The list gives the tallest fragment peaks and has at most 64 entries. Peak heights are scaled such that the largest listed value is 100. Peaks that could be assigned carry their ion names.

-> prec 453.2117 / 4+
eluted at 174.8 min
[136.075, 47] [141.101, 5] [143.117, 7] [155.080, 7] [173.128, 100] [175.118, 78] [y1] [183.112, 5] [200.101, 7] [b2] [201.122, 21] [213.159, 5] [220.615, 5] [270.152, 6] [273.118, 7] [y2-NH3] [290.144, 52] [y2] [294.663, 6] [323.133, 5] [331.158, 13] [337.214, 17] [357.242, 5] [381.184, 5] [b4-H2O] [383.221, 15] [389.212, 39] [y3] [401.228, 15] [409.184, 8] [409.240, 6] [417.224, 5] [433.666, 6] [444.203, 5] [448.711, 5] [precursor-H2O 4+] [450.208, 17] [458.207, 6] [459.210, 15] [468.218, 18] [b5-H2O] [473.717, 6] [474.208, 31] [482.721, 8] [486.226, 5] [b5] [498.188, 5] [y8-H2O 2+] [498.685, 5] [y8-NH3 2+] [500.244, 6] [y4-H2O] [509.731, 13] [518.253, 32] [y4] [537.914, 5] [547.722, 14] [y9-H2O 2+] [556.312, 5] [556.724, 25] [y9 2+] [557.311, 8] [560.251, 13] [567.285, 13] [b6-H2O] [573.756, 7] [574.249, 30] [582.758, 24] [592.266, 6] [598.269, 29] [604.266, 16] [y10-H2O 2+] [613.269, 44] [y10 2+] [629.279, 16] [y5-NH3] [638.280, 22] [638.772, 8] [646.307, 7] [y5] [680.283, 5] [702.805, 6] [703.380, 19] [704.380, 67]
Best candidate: QAAQSVIVEAEQEVDR plus a calcium ion in place of two protons (+37.947 Da), site not determined
Certainty: fairly high

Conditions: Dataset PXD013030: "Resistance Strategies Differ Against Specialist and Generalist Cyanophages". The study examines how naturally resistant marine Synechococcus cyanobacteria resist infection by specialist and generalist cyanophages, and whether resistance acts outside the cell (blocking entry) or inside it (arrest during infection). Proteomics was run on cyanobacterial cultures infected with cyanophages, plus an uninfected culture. Experimental condition: organism: Synechococcus; treatment: cyanophage infection. Enzyme: trypsin. Acquisition: HCD on Q Exactive.